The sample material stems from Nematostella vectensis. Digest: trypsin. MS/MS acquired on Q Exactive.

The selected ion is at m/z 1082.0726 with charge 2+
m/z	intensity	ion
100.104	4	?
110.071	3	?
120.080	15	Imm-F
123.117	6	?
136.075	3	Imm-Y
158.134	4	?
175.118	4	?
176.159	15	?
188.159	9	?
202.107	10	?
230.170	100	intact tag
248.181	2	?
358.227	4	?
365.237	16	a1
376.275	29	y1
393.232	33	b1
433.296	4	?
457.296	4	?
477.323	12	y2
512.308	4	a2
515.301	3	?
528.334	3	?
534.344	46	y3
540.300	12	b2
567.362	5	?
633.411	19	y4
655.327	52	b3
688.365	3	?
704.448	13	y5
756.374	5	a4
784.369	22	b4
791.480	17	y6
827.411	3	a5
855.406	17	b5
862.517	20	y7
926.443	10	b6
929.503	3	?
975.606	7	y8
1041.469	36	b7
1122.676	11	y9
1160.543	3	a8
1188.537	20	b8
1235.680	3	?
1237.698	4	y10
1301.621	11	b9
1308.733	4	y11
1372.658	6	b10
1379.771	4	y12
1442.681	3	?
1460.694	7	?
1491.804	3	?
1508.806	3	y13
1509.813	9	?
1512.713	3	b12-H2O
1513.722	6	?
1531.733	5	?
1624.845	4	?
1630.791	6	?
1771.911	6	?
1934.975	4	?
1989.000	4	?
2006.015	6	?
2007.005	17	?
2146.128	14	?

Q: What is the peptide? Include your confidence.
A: [+229.1629]-YFDEAADFIASAVGTK[+229.1629] - confident